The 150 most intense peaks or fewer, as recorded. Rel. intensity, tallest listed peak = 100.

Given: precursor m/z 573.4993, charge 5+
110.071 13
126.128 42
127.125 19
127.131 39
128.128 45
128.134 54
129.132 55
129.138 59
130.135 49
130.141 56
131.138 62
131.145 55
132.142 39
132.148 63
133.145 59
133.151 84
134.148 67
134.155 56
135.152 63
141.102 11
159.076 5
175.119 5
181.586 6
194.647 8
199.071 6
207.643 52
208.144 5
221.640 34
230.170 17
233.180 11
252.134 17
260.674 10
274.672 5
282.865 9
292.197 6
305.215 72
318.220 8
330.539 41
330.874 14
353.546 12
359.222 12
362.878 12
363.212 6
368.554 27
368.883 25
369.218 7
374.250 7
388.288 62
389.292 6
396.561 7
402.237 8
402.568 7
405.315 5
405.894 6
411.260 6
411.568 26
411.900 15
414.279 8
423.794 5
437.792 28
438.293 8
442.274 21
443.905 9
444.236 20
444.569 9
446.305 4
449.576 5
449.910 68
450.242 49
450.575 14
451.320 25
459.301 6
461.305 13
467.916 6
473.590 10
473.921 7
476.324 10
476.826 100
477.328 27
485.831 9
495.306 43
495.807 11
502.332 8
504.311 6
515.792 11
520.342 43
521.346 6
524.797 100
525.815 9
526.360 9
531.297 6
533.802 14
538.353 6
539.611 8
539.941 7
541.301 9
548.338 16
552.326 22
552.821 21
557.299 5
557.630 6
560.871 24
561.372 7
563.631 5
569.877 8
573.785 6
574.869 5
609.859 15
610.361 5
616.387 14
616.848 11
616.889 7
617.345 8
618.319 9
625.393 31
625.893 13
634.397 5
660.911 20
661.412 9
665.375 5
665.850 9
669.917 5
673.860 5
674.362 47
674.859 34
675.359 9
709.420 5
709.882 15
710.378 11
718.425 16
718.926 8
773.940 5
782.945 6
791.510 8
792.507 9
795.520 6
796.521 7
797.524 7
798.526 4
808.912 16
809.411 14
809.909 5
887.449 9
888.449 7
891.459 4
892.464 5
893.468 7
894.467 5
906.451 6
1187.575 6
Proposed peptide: [+304.2071]-HK[+304.2071]DNEDAES[+79.9663]VK[+304.2071]S[+79.9663]K[+304.2071] (0.99)
Mods: a TMTpro tag on the N-terminus, a TMTpro tag on K2, phosphorylation on S9, a TMTpro tag on K11, phosphorylation on S12 and a TMTpro tag on K13
Monoisotopic mass: 2862.4672 Da
Precursor mass error: -2.5 ppm
Intensity explained: 67%
Bonds covered: 10 of 12
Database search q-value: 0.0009
Peak annotations:
110.071 → immonium H
126.128 → reporter
127.125 → reporter
127.131 → reporter
128.128 → reporter
128.134 → reporter
129.132 → reporter
129.138 → reporter
130.135 → reporter
130.141 → reporter
131.138 → reporter
131.145 → reporter
132.142 → reporter
132.148 → reporter
133.145 → reporter
133.151 → reporter
134.148 → reporter
134.155 → reporter
135.152 → reporter
221.640 → b1²⁺
260.674 → y2-H3PO4²⁺
292.197 → b2³⁺
305.215 → whole tag
330.539 → b3³⁺
330.874 → b3³⁺ 13C
368.554 → b4³⁺
411.568 → b5³⁺
411.900 → b5³⁺ 13C
414.279 → a1
437.792 → b2²⁺
438.293 → b2²⁺ 13C
442.274 → b1
449.910 → b6³⁺
450.242 → b6³⁺ 13C
450.575 → b6³⁺ 13C2
451.320 → y1
473.590 → b7³⁺
473.921 → b7³⁺ 13C
476.826 → y3-H3PO4²⁺
477.328 → y3-H3PO4²⁺ 13C
495.306 → b3²⁺
495.807 → b3²⁺ 13C
520.342 → y2-H3PO4
521.346 → y2-H3PO4 13C
525.815 → y3²⁺
526.360 → y4-H3PO4²⁺
548.338 → int K[+304.2071]D
552.326 → b4²⁺
609.859 → y5-H3PO4²⁺
610.361 → y5-H3PO4²⁺ 13C
616.848 → b5²⁺
617.345 → b5²⁺ 13C
618.319 → y2
665.850 → b6-NH3²⁺
674.362 → b6²⁺
674.859 → b6²⁺ 13C
675.359 → b6²⁺ 13C2
709.882 → b7²⁺
710.378 → b7²⁺ 13C
808.912 → b9-H3PO4²⁺
809.411 → b9-H3PO4²⁺ 13C
809.909 → b9-H3PO4²⁺ 13C2

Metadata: Taxonomy: Plasmodium falciparum 3D7. Sample details: strain: 3D7; material: schizonts; treatment: compound 2 for 2 h then washout for 15 min; extract: phosphopeptides (SMOAC TiO2 and Fe-NTA), high pH reversed-phase fraction; tmt mix: PKG-GFP control, pkg T695A and pkg T695E lines (rapamycin treated), 3 biological x 2 technical replicates; fraction: 4. Protease used: trypsin. Instrument: Orbitrap Eclipse (fragmentation by HCD).